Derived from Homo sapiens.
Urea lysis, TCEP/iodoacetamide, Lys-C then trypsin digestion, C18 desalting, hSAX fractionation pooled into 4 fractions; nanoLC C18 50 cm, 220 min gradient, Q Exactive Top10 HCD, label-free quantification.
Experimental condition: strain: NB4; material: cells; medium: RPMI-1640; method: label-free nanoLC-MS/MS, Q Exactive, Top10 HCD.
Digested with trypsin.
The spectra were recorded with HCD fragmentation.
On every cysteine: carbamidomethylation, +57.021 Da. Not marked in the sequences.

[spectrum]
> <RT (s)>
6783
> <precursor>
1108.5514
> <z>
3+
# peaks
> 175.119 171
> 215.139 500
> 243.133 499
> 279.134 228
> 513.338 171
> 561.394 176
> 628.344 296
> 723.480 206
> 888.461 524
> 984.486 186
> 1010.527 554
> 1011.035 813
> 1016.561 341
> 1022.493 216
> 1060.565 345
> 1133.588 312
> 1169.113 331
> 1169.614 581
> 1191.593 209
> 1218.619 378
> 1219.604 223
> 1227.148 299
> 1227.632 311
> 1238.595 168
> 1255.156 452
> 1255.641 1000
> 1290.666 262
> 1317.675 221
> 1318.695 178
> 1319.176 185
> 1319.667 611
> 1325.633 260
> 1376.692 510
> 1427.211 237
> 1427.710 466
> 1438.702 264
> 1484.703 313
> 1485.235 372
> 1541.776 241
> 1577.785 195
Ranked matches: {"EIIDTN[Deamidated]GAGDAFVGGFLSQLVSDKPLTECIR": "98%"}
Elemental formula: C145H231N37O50S
Calculated mass: 3322.6391 Da
Precursor mass error: -2.0 ppm
Share of listed intensity explained: 59%
Cleavages seen: 16 of 30
Protein match: Adenosine kinase (ADK, P55263)
Protein positions: 308-338
Organism: Homo sapiens
Measured neutral mass: 3322.632 Da
Order not fixed by the main ion series: E1-I2, G9-D10, F12-V13, G14-L20, S22-D23, P25-E28, C29-I30
Assignments:
y1 175.119
a2 215.139
b2 243.133
y7 888.461
y18^2 1010.527
y18^2 iso1 1011.035
y8 1016.561
y20^2 1133.588
y21^2 1169.113
y21^2 iso1 1169.614
y10 1218.619
y23^2 1255.156
y24^2 1290.666
y11 1317.675
y25^2 1319.176
y26^2 1376.692
y27^2 1427.211
y27^2 iso1 1427.710
b28^2 1438.702
y28^2 1484.703
y13-17 1541.776